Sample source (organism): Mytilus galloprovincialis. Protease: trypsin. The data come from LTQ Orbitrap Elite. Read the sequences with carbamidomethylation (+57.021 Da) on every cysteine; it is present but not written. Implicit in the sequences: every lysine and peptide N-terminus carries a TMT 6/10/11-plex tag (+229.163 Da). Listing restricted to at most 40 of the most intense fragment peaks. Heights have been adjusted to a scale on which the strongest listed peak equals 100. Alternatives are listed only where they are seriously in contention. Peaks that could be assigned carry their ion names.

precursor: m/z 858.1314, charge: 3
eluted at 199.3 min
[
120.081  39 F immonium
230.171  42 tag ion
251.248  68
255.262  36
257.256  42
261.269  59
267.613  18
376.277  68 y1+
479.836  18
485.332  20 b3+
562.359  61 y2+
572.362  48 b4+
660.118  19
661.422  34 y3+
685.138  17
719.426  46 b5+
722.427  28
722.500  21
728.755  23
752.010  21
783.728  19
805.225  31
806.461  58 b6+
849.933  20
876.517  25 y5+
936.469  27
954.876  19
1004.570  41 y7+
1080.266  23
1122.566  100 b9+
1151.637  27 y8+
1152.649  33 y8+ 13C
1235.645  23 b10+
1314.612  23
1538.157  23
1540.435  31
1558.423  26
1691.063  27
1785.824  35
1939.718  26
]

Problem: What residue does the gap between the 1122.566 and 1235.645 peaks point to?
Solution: The spacing comes out at 113.079. That corresponds to leucine or isoleucine (L/I), residue mass 113.084.

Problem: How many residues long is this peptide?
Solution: It contains 20 residues.

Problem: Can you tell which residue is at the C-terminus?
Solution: That is lysine (K).

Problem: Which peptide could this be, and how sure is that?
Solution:
1. AALSFSSNDISVFGASQVWK (prob. 0.99)

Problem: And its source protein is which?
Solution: Matrix metalloproteinase-14 (Membrane-inserted) (MGAL_10B064187, A0A8B6GWE8), residues 395 to 414.